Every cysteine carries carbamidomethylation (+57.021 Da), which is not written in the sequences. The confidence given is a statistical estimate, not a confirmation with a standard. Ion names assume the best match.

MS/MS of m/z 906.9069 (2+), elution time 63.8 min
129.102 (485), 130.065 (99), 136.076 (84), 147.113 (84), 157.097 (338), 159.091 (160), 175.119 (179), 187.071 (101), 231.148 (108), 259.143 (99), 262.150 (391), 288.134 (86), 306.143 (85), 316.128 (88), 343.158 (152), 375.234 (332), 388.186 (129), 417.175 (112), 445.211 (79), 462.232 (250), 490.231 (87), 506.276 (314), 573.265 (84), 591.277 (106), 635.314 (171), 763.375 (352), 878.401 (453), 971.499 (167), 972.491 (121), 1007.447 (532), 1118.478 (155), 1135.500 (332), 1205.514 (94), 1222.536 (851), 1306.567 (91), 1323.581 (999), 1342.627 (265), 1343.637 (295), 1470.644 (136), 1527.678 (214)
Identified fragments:
- 129.102: a2
- 157.097: b2
- 175.119: y1
- 187.071: int EG
- 262.150: y2
- 288.134: int GFT-H2O
- 306.143: int GFT
- 343.158: b4
- 375.234: y3
- 462.232: a5
- 490.231: b5
- 506.276: y4
- 573.265: b6-H2O
- 591.277: b6
- 635.314: y5
- 763.375: y6
- 878.401: y7
- 1007.447: y8
- 1118.478: y9-NH3
- 1135.500: y9
- 1205.514: y10-NH3
- 1222.536: y10
- 1306.567: y11-NH3
- 1323.581: y11
- 1470.644: y12
- 1527.678: y13
Leading candidate: GVEGFTSQEDQEMLSR (0.99)
Mods: none
Elemental formula: C74H117N21O30S
Matched intensity: 80%
Backbone bonds with an ion: 14 of 15
Observed mass: 1811.799 Da
Order not fixed by the main ion series: G1-V2

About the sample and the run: Sample species: Homo sapiens. Sample details: strain: K562; treatment: none (nuclear proteome); extract: nuclear extract, FASP digest; method: label-free, SAX fractionation; fraction: SAX pH 3. The experiment used HCD for fragmentation.